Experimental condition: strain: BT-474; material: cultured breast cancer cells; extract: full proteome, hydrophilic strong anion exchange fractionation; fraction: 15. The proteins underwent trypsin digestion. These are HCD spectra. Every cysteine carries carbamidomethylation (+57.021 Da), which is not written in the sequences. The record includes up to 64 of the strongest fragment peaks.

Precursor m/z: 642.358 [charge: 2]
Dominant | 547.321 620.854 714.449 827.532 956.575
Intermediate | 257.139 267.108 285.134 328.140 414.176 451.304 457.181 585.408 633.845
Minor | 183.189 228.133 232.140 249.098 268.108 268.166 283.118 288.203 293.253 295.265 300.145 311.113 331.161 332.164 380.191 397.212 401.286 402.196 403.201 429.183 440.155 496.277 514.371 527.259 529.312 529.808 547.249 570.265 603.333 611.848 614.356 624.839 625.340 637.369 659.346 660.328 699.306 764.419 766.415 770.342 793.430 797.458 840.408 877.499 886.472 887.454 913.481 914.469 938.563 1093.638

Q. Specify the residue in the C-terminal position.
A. Arginine, i.e. R.

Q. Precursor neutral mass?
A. 1282.701 Da, obtained as 2 × (m/z − 1.00728).

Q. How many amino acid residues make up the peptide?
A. 10 amino acid residues.

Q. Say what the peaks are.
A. y2 = 288.203; y3 = 401.286; y4 = 514.371; y5 = 585.408; y6 = 714.449; y7 = 827.532; y8 = 956.575; y9 = 1093.638; y9++ = 547.321; b2 = 328.140; b3 = 457.181; b4 = 570.265; b5 = 699.306; b6 = 770.342; y8-H2O = 938.563; a2 = 300.145; a3 = 429.183; precursor-NH3++ = 633.845; int HE-H2O = 249.098; int HE = 267.108; int HEL = 380.191

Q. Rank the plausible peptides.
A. (carb)-FHELEAIILR
P(correct): 0.99

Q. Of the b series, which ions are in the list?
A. b2, b3, b4, b5 and b6.